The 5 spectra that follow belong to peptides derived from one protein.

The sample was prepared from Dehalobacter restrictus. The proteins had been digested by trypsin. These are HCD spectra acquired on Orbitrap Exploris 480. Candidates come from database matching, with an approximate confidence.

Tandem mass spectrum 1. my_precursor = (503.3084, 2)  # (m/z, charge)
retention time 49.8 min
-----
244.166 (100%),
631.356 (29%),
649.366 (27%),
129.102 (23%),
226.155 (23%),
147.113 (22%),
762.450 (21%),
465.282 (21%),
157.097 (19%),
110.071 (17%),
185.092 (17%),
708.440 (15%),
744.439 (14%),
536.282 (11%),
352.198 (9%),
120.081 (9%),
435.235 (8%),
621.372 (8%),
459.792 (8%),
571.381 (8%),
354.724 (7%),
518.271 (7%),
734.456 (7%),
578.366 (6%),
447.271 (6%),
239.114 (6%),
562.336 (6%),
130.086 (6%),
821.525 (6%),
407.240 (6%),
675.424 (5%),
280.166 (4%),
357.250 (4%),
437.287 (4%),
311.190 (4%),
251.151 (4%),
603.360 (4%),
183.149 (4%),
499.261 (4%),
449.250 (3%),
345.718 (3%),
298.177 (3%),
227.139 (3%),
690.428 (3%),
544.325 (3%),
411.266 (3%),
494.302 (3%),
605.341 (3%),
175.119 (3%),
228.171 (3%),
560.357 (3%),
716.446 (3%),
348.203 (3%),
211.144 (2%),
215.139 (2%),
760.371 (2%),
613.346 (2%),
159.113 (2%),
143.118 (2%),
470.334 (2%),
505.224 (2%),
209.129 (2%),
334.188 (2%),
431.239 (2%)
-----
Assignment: SPLHTLIPK
ID confidence: 99%
Alternatives: n/a
Annotated peaks: y2 at 244.166, b6-H2O at 631.356, b6 at 649.366, y1-H2O at 129.102, y2-H2O at 226.155, y1 at 147.113, b7 at 762.450, int. LHTL at 465.282, a2 at 157.097, imm(H) at 110.071, b2 at 185.092, y6 at 708.440, b7-H2O at 744.439, b5 at 536.282, int. LHT at 352.198, b4 at 435.235, a6 at 621.372, y8(2+) at 459.792, y5 at 571.381, y6(2+) at 354.724, b5-H2O at 518.271, a7 at 734.456, int. HT at 239.114, int. PLHTL at 562.336, y1-NH3 at 130.086, y7 at 821.525, a4 at 407.240, int. PLHTLI at 675.424, b3-H2O at 280.166, y3 at 357.250, int. LH at 251.151, int. PL-CO at 183.149, int. PLHT at 449.250, y6-H2O(2+) at 345.718, b3 at 298.177, y2-NH3 at 227.139, y6-H2O at 690.428, y7(2+) at 411.266, prec-H2O(2+) at 494.302, int. PLH at 348.203, int. PL at 211.144, int. TL at 215.139, y4 at 470.334, int. LHT-H2O at 334.188

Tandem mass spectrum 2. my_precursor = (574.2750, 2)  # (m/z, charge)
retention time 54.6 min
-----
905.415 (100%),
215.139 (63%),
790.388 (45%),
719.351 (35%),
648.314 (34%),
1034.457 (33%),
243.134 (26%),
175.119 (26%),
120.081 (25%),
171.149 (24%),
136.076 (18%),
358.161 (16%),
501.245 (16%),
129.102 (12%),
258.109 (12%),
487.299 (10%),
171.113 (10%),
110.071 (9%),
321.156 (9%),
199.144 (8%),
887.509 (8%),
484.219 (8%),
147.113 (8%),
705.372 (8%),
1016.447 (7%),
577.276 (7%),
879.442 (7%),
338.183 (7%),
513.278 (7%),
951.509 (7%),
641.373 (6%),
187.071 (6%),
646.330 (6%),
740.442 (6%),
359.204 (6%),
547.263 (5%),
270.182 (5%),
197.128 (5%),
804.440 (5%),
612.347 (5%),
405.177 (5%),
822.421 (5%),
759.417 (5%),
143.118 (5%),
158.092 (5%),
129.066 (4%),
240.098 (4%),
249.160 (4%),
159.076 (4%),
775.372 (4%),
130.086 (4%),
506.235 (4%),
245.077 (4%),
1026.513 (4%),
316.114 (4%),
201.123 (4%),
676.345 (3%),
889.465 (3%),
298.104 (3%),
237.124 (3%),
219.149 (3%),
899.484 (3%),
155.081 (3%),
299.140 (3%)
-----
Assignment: LEDAAFYYR
ID confidence: 99%
Alternatives: n/a
Annotated peaks: y7 at 905.415, a2 at 215.139, y6 at 790.388, y5 at 719.351, y4 at 648.314, y8 at 1034.457, b2 at 243.134, y1 at 175.119, imm(F) at 120.081, imm(Y) at 136.076, b3 at 358.161, y3 at 501.245, int. DAA at 258.109, y2-NH3 at 321.156, y3-NH3 at 484.219, y8-H2O at 1016.447, y2 at 338.183, int. DA at 187.071, int. DAAF at 405.177, y1-NH3 at 158.092, int. DA-CO at 159.076, int. ED at 245.077, int. EDA at 316.114, int. EDA-H2O at 298.104

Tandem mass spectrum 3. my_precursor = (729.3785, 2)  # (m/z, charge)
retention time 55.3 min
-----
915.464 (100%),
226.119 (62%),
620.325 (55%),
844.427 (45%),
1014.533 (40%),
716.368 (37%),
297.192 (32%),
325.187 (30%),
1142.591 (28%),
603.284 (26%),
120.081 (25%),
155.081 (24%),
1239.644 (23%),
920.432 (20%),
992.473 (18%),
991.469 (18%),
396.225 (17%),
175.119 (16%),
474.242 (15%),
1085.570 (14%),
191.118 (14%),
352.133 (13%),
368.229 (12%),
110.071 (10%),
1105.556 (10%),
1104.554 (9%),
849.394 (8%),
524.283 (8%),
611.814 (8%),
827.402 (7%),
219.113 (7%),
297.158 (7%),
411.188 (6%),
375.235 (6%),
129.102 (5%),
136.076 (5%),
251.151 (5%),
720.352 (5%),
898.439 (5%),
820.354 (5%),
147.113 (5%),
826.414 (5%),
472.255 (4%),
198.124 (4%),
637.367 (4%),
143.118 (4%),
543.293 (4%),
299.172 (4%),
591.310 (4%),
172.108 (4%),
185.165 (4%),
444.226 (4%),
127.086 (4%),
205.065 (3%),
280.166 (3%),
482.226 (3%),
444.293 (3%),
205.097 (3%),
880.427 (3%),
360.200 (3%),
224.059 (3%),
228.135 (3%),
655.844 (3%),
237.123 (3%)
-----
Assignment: FAPGAVAQLENNAR
ID confidence: 99%
Alternatives: n/a
Annotated peaks: y8 at 915.464, int. APG at 226.119, y12(2+) at 620.325, y7 at 844.427, y9 at 1014.533, y6 at 716.368, int. PGAV at 325.187, y11 at 1142.591, y5 at 603.284, imm(F) at 120.081, int. PG at 155.081, y12 at 1239.644, int. PGAVA at 396.225, y1 at 175.119, y4 at 474.242, y10 at 1085.570, a2 at 191.118, int. PGAVAQ at 524.283, y12-NH3(2+) at 611.814, y7-NH3 at 827.402, b2 at 219.113, int. APGA at 297.158, y8-NH3 at 898.439, y7-H2O at 826.414, b6 at 543.293, int. VAQ at 299.172, b5 at 444.226, int. PG-CO at 127.086, y3 at 360.200, int. GAV at 228.135, y13(2+) at 655.844

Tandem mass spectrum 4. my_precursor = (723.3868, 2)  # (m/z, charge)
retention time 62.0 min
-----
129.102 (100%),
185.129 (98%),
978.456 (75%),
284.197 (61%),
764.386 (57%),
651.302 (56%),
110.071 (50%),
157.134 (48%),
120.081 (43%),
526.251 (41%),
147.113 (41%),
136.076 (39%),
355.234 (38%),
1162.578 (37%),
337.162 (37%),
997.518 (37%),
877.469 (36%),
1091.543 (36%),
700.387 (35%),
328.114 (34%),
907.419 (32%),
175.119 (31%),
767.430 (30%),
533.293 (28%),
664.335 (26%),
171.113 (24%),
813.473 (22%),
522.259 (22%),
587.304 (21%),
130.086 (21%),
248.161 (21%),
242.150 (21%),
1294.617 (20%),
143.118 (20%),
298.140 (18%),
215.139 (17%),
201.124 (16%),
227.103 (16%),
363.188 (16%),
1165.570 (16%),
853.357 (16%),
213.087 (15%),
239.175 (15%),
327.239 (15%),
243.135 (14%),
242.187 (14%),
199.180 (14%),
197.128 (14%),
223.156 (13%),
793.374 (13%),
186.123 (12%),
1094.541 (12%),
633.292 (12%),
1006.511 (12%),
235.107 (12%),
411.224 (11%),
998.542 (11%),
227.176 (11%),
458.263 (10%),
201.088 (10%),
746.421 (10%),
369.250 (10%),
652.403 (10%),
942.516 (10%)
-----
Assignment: LAVAIANEMGLDTK
ID confidence: 99%
Alternatives: n/a
Annotated peaks: y1-H2O at 129.102, b2 at 185.129, y9 at 978.456, b3 at 284.197, a2 at 157.134, y1 at 147.113, b4 at 355.234, y11 at 1162.578, y10 at 1091.543, y8 at 907.419, y5 at 533.293, y6 at 664.335, y1-NH3 at 130.086, y2 at 248.161, int. AVA at 242.150, y3 at 363.188, a4 at 327.239, y7 at 793.374, y4-H2O at 458.263

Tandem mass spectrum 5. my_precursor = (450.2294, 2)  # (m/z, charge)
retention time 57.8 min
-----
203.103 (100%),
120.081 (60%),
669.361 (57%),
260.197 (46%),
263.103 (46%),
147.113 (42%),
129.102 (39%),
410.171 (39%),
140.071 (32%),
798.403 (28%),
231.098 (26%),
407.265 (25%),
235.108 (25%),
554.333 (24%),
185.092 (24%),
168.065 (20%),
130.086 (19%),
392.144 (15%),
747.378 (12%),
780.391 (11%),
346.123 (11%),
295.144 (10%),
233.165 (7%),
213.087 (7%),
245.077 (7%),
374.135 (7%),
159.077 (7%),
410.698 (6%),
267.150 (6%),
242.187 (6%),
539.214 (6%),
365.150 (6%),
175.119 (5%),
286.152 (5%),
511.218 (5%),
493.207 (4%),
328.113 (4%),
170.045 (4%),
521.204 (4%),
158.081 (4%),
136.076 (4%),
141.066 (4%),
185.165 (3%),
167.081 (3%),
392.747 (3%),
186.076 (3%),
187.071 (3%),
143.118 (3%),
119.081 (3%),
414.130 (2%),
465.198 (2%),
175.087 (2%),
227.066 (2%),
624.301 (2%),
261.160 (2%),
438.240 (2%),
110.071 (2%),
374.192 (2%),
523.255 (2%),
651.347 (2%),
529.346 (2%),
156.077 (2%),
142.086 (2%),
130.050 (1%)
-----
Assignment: TEDFFLK
ID confidence: 99%
Alternatives: n/a
Annotated peaks: a2 at 203.103, imm(F) at 120.081, y5 at 669.361, y2 at 260.197, int. DF at 263.103, y1 at 147.113, y1-H2O at 129.102, int. DFF at 410.171, y6 at 798.403, b2 at 231.098, y3 at 407.265, int. DF-CO at 235.108, y4 at 554.333, y1-NH3 at 130.086, int. EDF at 392.144, y6-H2O at 780.391, b3 at 346.123, int. FF at 295.144, int. FL-CO at 233.165, b2-H2O at 213.087, int. ED at 245.077, int. EDF-H2O at 374.135, int. FF-CO at 267.150, y2-H2O at 242.187, int. EDFF at 539.214, b3-H2O at 328.113, int. ED-H2O at 227.066, int. FL at 261.160, int. DFFL at 523.255, y5-H2O at 651.347

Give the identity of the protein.
Glycine--tRNA ligase beta subunit (glyS, A0A857DGK3).

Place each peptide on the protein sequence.
FAPGAVAQLENNAR (18-31), TEDFFLK (101-107), LEDAAFYYR (324-332), SPLHTLIPK (337-345), LAVAIANEMGLDTK (368-381).

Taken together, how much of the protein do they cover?
53 of 690 residues covered (8%).